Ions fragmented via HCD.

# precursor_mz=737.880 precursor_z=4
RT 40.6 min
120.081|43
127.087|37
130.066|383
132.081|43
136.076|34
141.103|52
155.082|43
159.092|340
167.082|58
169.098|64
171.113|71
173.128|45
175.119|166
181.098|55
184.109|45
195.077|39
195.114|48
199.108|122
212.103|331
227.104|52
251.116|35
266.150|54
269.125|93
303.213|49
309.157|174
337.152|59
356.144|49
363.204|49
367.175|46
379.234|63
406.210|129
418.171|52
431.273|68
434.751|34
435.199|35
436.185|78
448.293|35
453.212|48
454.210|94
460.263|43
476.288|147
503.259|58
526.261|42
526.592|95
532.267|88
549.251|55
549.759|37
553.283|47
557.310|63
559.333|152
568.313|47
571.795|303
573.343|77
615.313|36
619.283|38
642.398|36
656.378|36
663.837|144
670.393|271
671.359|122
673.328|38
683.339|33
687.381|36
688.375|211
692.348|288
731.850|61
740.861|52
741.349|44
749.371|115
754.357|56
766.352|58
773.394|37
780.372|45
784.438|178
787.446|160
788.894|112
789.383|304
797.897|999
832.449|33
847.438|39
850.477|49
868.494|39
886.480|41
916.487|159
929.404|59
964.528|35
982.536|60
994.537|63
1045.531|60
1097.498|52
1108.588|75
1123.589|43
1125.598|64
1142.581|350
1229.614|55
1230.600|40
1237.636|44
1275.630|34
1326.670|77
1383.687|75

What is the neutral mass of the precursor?
Neutral mass = 4 × (m/z − 1.00728) = 2947.491 Da.

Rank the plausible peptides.
GGPPPPPALPTWSVPNGPSPEEVEQQKR, probability 0.99

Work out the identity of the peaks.
y1+ 175.12 | y2+ 303.21 | y3+ 431.27 | y4+ 559.33 | y5+ 688.38 | y6+ 787.45 | y7+ 916.49 | y8+ 1045.53 | y9+ 1142.58 | y9++ 571.80 | y10+ 1229.61 | y10++ 615.31 | y11+ 1326.67 | y11++ 663.84 | y12+ 1383.69 | y12++ 692.35 | y13++ 749.37 | y14++ 797.90 | y14+++ 532.27 | y15++ 847.44 | b3+ 212.10 | b4+ 309.16 | b5+ 406.21 | b6+ 503.26 | b8+ 671.36 | b9+ 784.44 | b11+ 982.54 | y12-H2O++ 683.34 | y13-NH3++ 740.86 | y14-H2O++ 788.89 | y14-NH3++ 789.38 | b11-H2O+ 964.53 | b13-H2O+ 1237.64 | a3+ 184.11 | internal-GP-CO 127.09 | internal-PA-CO 141.10 | internal-GP 155.08 | internal-PA 169.10 | internal-PT-CO 171.11 | internal-PT-H2O 181.10 | internal-PP 195.11 | internal-PT 199.11 | internal-PE 227.10 | internal-PPA 266.15 | internal-PNG 269.13 | internal-PEE 356.14 | internal-PPPA 363.20 | internal-PPAL 379.23 | internal-PNGPS 453.21 | internal-PPPAL 476.29 | internal-PPPPPA 557.31 | internal-PPPPAL 573.34 | W immonium 159.09

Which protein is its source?
Vasodilator-stimulated phosphoprotein (VASP, P50552), residues 116 to 143.

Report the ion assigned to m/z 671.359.
The m/z 671.359 peak is b8+, meaning the first 8 residues (GGPPPPPA), charge 1+.

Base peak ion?
m/z 797.897 is identified as y14++, representing the last 14 residues (PNGPSPEEVEQQKR), charge 2+.